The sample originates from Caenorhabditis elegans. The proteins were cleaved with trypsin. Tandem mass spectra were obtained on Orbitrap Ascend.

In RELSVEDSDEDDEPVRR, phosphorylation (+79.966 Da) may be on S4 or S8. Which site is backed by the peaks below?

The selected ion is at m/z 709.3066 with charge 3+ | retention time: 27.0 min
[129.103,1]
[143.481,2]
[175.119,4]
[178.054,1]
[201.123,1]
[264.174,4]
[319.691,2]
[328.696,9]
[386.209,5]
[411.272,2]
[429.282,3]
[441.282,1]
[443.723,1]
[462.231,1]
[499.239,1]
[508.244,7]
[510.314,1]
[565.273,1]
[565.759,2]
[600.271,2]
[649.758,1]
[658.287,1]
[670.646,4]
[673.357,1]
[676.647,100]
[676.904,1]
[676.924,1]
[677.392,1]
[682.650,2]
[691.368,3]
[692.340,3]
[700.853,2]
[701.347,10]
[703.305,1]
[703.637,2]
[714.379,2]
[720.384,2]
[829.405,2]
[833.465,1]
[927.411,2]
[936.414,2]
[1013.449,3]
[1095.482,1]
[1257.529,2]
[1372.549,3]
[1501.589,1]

Site = S8; peptide = RELSVEDS[Phospho]DEDDEPVRR. The evidence from b6 at 714.379 and b7 at 829.405 fits S8 and not S4.

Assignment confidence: firm, 99%
Interpreted peaks:
- y1, 175.119
- LS internal, 201.123
- y4++, 264.174
- y5-H2O++, 319.691
- y5++, 328.696
- y6++, 386.209
- y7++, 443.723
- y8-H2O++, 499.239
- y8++, 508.244
- y4-NH3, 510.314
- y9++, 565.759
- y10-H3PO4++, 600.271
- precursor-H3PO4+++, 676.647
- precursor-H2O+++, 703.305
- precursor-NH3+++, 703.637
- b6, 714.379
- b7, 829.405
- b16-H3PO4++, 927.411
- y16-H3PO4++, 936.414
- b9-H3PO4, 1013.449
- b11-H3PO4, 1257.529
- b12-H3PO4, 1372.549
- b13-H3PO4, 1501.589